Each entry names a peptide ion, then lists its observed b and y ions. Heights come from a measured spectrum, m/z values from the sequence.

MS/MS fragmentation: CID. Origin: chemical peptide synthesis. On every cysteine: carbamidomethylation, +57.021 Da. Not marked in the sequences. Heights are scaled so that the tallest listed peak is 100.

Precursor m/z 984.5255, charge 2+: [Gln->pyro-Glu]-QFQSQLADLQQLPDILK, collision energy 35
373.281 5 y3
387.166 13 b3
474.198 5 b4
488.308 3 y4
534.327 2 y9(2+)
585.361 100 y5
591.840 4 y10(2+)
602.257 10 b5
627.359 7 y11(2+)
683.901 2 y12(2+)
698.445 39 y6
715.341 45 b6
747.930 3 y13(2+)
786.378 25 b7
791.446 10 y14(2+)
826.503 26 y7
855.475 20 y15(2+)
901.405 12 b8
929.009 14 y16(2+)
954.562 36 y8
1014.489 25 b9
1067.646 12 y9
1142.548 6 b10
1182.673 39 y10
1253.710 32 y11
1270.606 16 b11
1366.794 20 y12
1383.690 77 b12
1708.854 4 b15
1709.943 5 y15
1821.938 3 b16

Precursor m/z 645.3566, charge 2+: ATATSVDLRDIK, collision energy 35
244.129 3 b3
260.197 27 y2
345.177 3 b4
375.224 3 y3
432.209 1 b5
458.248 1 b9(2+)
473.272 4 y8(2+)
515.762 5 b10(2+)
523.796 10 y9(2+)
531.277 14 b6
559.314 16 y10(2+)
572.304 4 b11(2+)
609.838 10 y11(2+)
759.388 22 b8
858.504 15 y7
915.489 5 b9
945.536 17 y8
1030.516 100 b10
1046.584 9 y9
1117.621 4 y10
1143.600 22 b11

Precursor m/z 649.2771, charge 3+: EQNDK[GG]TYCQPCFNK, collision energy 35
258.108 4 b2
261.156 4 y2
333.157 23 y5(2+)
397.187 6 y6(2+)
408.224 6 y3
415.686 1 b6(2+)
477.202 28 y7(2+)
487.178 1 b4
497.217 7 b7(2+)
558.734 23 y8(2+)
568.255 23 y4
577.233 7 b8(2+)
609.258 30 y9(2+)
641.262 3 b9(2+)
665.308 100 y5
729.316 1 b5
730.326 22 y10(2+)
787.840 12 y11(2+)
793.366 21 y6
830.364 2 b6
843.338 2 b12(2+)
844.861 43 y12(2+)
900.359 3 b13(2+)
953.397 29 y7
993.427 2 b7
1116.460 3 y8

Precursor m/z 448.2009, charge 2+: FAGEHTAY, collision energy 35
182.081 38 y1
219.113 37 b2
253.118 4 y2
271.622 1 b5(2+)
276.134 2 b3
310.637 2 y5(2+)
322.145 4 b6(2+)
339.148 4 y6(2+)
354.166 3 y3
357.664 14 b7(2+)
374.667 2 y7(2+)
405.177 3 b4
491.225 3 y4
542.236 6 b5
620.267 2 y5
643.283 6 b6
677.289 100 y6
714.321 44 b7
748.326 16 y7